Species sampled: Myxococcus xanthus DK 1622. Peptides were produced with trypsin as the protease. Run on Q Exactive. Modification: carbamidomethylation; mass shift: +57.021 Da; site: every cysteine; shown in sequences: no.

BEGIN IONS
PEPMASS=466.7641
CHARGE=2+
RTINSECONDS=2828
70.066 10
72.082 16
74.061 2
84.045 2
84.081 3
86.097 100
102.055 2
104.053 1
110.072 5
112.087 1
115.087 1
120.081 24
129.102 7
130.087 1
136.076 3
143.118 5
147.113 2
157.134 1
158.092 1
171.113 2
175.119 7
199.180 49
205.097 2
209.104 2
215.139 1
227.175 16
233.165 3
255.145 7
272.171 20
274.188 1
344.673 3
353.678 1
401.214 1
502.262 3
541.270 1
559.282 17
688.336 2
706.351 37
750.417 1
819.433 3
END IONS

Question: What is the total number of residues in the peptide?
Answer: 8 residues.

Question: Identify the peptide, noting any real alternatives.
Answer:
1. LLFGTEPR [secure, 99%]

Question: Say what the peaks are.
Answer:
  70.066 P immonium
  74.061 T immonium
  84.045 E-H2O immonium
  86.097 L/I immonium
  102.055 E immonium
  112.087 R-NH3 immonium
  120.081 F immonium
  158.092 y1-NH3
  175.119 y1
  199.180 a2
  205.097 int. FG
  227.175 b2
  255.145 y2-NH3
  272.171 y2
  344.673 y6-H2O^2
  353.678 y6^2
  401.214 y3
  502.262 y4
  541.270 y5-H2O
  559.282 y5
  688.336 y6-H2O
  706.351 y6
  819.433 y7